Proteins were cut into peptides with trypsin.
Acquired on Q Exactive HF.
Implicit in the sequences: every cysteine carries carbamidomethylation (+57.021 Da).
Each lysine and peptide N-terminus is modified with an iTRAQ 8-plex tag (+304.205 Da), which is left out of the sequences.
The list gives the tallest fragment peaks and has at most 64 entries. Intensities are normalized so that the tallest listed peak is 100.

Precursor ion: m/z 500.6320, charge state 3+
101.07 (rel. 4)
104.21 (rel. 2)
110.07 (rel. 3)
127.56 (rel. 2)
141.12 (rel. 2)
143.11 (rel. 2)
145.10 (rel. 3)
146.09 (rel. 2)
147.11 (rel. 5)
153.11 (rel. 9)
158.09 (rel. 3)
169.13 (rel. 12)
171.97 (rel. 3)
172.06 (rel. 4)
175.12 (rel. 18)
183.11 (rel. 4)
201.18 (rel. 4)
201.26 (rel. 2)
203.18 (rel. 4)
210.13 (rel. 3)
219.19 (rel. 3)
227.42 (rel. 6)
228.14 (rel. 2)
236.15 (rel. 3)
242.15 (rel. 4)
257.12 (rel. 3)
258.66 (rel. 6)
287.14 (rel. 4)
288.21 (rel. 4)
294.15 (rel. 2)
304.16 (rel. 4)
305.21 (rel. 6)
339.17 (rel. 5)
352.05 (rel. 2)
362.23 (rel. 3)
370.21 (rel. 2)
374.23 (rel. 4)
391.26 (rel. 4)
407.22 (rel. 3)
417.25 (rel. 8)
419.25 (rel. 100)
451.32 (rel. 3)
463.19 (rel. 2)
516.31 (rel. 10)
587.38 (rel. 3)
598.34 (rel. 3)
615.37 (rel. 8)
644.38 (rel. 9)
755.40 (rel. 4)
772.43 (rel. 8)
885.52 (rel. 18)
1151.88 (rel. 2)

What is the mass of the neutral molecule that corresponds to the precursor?
It comes to 1498.874 Da, via (m/z − 1.00728) × 3.

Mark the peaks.
175.12 y1 +R, 304.16 y2 +E, 417.25 y3 +L, 644.38 y5 +QV, 772.43 y6 +Q, 885.52 y7 +L, 419.25 b1 +N, 516.31 b2 +P, 615.37 b3 +V, 158.09 y1-17, 287.14 y2-17, 755.40 y6-17, 391.26 a1, 587.38 a3, 228.14 internal-QV, 242.15 internal-LQ, 257.12 internal-QQ, 370.21 internal-LQQ, 101.07 immonium Q

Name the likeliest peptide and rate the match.
NPVLQQVLER [99%]

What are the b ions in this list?
b1, b2 and b3.

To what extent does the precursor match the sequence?
The calculated m/z equals 500.6331; accordingly, the error equals -2.2 ppm.

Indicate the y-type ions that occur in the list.
y1, y2, y3, y5, y6 and y7.